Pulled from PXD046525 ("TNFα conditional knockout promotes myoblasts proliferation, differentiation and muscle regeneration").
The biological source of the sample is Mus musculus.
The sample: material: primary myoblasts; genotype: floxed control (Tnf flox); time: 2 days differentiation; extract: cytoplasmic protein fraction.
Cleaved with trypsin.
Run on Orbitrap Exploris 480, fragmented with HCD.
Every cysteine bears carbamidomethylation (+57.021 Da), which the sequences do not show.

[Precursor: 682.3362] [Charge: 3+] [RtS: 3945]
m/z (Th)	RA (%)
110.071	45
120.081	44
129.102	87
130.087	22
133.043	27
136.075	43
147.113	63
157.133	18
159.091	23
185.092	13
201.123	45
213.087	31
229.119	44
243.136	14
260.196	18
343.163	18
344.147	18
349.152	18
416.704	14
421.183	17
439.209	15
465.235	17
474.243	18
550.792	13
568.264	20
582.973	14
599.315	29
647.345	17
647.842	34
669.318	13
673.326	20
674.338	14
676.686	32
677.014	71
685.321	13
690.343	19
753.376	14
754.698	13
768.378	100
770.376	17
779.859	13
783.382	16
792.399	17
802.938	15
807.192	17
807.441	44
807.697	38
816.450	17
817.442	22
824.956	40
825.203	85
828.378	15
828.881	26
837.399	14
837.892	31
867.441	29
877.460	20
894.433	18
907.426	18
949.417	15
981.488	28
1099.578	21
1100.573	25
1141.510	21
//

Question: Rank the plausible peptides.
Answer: VENAYILTCNVSLEYEK
Conf.: high, 99%

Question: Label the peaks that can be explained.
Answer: 768.378 [y(6)] | 129.102 [y(1)-H2O] | 147.113 [y(1)] | 201.123 [a(2)] | 229.119 [b(2)] | 136.075 [immonium Y] | 867.441 [y(7)] | 981.488 [y(8)] | 133.043 [immonium C(cam)] | 130.087 [y(1)-NH3] | 1141.510 [y(9)] | 568.264 [y(4)] | 673.326 [b(6)-NH3] | 690.343 [b(6)] | 343.163 [b(3)] | 349.152 [int(NAY)] | 669.318 [y(11)-H2O++]